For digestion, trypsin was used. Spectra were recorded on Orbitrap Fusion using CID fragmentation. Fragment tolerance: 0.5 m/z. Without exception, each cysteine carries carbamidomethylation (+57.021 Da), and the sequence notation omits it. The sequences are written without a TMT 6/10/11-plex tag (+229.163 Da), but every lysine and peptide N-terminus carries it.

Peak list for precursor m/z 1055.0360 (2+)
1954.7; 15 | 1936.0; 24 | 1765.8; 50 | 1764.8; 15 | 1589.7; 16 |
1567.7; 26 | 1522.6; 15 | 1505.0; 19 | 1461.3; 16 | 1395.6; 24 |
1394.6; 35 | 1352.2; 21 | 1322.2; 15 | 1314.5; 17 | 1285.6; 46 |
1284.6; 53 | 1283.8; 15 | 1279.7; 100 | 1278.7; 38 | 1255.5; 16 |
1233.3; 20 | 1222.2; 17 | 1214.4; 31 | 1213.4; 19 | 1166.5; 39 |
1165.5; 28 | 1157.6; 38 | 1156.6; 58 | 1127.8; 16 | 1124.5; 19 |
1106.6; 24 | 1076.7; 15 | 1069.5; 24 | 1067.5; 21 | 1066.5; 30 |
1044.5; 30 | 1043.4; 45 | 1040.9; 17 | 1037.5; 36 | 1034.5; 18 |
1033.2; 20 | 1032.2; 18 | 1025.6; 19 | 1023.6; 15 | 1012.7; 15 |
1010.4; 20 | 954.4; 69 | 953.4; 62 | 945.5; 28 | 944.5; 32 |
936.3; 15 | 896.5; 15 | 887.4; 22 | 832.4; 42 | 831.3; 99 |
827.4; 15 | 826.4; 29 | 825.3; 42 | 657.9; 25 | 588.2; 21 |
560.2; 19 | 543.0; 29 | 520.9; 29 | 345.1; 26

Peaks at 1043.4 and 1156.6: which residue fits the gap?
The interval measures 113.2 and matches leucine or isoleucine (L/I), residue mass 113.1.

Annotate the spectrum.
{"y6": 825.3, "y7": 896.5, "y8": 953.4, "y9": 1066.5, "y10": 1165.5, "y11": 1278.7, "y15": 1764.8, "b1": 345.1, "b3": 588.2, "b5": 831.3, "b6": 944.5, "b7": 1043.4, "b8": 1156.6, "b10": 1284.6, "b7-H2O": 1025.6, "a3": 560.2, "b5 M+1": 832.4, "b7 M+1": 1044.5, "y9 M+1": 1067.5, "b8 M+1": 1157.6, "b10 M+1": 1285.6}

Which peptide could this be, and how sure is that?
  DGWQDIVIGAPQYFDR (99%)